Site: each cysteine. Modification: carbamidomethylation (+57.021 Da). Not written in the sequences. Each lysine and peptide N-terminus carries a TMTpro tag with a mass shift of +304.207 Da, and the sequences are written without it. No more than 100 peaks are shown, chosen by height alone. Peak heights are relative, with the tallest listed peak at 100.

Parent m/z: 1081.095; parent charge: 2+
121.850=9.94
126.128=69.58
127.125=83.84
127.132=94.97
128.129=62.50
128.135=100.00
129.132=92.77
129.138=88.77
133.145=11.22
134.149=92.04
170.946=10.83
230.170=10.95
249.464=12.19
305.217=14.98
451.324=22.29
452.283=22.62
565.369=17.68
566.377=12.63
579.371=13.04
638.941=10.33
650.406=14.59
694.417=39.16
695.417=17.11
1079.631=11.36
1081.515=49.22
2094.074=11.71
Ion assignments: 451.324 [y1 +K]; 579.371 [y2 +Q]; 650.406 [y3 +A]; 452.283 [b1 +F]; 565.369 [b2 +L]; 694.417 [b3 +E]; 305.217 [tag ion]; 126.128 [reporter ion]; 127.125 [reporter ion]; 127.132 [reporter ion]; 128.129 [reporter ion]; 128.135 [reporter ion]; 129.132 [reporter ion]; 129.138 [reporter ion]; 133.145 [reporter ion]; 134.149 [reporter ion]; 566.377 [b2 isotope]; 695.417 [b3 isotope]
Match: FLEPYNDSIQAQK
Conf.: 0.99
Modifications: only the fixed ones | Monoisotopic mass: 2160.1712 Da | Explained intensity: 87% | From protein: Sodium/potassium-transporting ATPase subunit beta-2 (Atp1b2, P14231) | Residues: 113-125 | Protein's organism: Mus musculus

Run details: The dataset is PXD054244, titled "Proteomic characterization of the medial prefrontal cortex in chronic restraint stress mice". Sample: Mus musculus. Cleavage enzyme: trypsin. The experiment used Orbitrap Fusion Lumos as its mass spectrometer.